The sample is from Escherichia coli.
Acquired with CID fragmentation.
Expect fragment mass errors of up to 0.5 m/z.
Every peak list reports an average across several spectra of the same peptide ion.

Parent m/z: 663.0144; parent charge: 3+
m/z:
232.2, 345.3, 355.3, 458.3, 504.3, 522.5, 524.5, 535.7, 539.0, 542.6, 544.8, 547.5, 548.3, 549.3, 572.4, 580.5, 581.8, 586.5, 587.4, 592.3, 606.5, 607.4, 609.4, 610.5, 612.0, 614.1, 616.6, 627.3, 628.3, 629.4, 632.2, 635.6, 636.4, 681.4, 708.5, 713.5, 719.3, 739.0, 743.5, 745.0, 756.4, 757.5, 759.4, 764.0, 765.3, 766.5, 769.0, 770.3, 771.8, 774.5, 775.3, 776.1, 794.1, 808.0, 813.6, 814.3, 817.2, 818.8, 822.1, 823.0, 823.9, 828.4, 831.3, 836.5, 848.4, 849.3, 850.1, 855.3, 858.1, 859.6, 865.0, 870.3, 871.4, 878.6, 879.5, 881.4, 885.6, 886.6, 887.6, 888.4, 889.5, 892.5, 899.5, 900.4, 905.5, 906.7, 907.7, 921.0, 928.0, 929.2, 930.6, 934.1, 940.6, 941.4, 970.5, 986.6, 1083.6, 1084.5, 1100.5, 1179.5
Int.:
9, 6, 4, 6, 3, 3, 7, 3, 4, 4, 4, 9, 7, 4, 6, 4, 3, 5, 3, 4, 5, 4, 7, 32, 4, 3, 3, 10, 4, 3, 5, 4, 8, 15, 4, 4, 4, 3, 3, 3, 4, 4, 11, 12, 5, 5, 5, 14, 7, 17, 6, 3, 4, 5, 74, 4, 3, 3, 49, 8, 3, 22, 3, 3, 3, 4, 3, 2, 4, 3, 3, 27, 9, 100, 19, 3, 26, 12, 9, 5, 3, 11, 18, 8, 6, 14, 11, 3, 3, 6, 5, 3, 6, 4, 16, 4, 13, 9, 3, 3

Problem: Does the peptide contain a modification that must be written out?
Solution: Yes, the peptide carries carbamidomethylation on C2 and carbamidomethylation on C10.

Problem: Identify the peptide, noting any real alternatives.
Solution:
1) AC[Carbamidomethyl]TQPVLGIC[Carbamidomethyl]LGMQLLGR [0.99]

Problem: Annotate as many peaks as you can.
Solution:
y16++ or b16++	878.6
b15++	822.1
y15++	828.4
y7+	774.5
b7+	770.3
y14++	764.0
y2+ or b2+	232.2
b9+	940.6
y3+	345.3
y4+	458.3
y5+	586.5
b9+ 13C	941.4
b10+	1100.5
y5+ 13C	587.4

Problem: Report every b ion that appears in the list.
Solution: b7, b9, b10 and b15.

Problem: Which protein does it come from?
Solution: Imidazole glycerol phosphate synthase subunit HisH (hisH, P60595), residues 68 to 85.

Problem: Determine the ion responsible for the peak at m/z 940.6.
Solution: The ion b9+ gives the peak at m/z 940.6; it corresponds to the first 9 residues (ACTQPVLGI), charge 1+.